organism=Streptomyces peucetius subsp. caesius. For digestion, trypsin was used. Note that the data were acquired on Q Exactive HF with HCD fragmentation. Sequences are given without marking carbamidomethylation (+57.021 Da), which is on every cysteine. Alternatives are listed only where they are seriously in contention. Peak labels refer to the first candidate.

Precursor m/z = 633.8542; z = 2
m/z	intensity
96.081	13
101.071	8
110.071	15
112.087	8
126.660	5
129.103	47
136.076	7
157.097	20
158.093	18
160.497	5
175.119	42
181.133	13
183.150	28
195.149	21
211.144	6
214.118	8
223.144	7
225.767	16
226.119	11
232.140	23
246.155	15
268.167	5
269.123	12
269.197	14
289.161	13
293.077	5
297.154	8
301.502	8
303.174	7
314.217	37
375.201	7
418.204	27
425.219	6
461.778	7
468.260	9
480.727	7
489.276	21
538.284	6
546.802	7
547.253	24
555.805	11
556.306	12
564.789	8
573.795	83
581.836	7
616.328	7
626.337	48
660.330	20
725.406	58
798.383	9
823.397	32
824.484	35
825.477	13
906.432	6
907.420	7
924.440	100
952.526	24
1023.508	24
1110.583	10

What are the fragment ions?
  175.119 y1 +R
  489.276 y4 +SQV
  626.337 y5 +H
  725.406 y6 +V
  824.484 y7 +V
  952.526 y8 +Q
  1110.583 y10 +GT
  555.805 y10^2
  157.097 b2 +GV
  214.118 b3 +G
  546.802 b11^2
  158.093 y1-17
  468.260 y8-17^2
  297.154 b4-18
  425.219 b5-18
  538.284 b11-17^2
  129.103 a2
  101.071 immonium Q
  110.071 immonium H
  112.087 immonium R-17
  556.306 y10^2 isotope

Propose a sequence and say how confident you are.
GVGTQVVHSQVR - 99%

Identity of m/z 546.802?
m/z 546.802, ion b11^2, the first 11 residues (GVGTQVVHSQV), charge 2+.

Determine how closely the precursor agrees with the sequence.
Calculated m/z: 633.8493; error: +7.7 ppm.

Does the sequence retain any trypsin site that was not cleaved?
No, none.